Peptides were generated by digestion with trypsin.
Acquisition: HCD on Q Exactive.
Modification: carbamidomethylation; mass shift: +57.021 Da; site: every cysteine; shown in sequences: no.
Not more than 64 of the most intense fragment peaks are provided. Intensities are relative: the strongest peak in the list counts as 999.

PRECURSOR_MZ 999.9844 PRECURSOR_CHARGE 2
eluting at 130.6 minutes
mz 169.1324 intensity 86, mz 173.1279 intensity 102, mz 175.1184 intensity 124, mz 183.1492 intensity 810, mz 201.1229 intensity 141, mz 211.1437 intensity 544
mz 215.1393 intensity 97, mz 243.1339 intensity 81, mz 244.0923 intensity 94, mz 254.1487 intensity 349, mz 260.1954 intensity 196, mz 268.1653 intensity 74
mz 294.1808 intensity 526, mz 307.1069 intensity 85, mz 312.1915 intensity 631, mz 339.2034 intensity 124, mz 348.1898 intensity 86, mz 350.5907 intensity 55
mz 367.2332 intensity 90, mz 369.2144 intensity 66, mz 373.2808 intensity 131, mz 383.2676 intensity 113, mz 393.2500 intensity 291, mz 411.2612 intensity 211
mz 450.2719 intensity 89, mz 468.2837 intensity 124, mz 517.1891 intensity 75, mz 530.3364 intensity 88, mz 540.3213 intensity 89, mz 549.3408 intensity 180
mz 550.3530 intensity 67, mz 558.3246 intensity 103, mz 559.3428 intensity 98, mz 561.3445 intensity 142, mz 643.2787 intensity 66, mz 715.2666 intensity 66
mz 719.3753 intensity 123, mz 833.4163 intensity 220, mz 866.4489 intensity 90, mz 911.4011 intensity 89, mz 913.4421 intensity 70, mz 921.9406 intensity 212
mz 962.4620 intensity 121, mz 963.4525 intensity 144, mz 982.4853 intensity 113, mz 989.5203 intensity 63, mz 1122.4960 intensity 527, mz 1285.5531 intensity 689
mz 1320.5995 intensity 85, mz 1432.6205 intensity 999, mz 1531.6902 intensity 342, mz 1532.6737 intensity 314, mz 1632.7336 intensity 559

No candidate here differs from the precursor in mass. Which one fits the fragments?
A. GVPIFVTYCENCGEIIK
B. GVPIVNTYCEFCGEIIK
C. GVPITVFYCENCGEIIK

Chosen: C (GVPITVFYCENCGEIIK). The b and y ions that match come to 13 for A, 9 for B and 16 for C.

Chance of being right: 0.99
What each peak is: y2 = 260.1954, y3 = 373.2808, y5 = 559.3428, y6 = 719.3753, y7 = 833.4163, y8 = 962.4620, y9 = 1122.4960, y10 = 1285.5531, y10++ = 643.2787, y11 = 1432.6205, y12 = 1531.6902, y13 = 1632.7336, y15++ = 921.9406, b3 = 254.1487, b4 = 367.2332, b5 = 468.2837, b5-H2O = 450.2719, b6-H2O = 549.3408, int TV-CO = 173.1279, int PI-CO = 183.1492, int TV = 201.1229, int PI = 211.1437, int IT = 215.1393, int EI = 243.1339, int EN = 244.0923, int PIT-H2O = 294.1808, int PIT = 312.1915, int TVF = 348.1898, int VPIT = 411.2612, int PITVF = 558.3246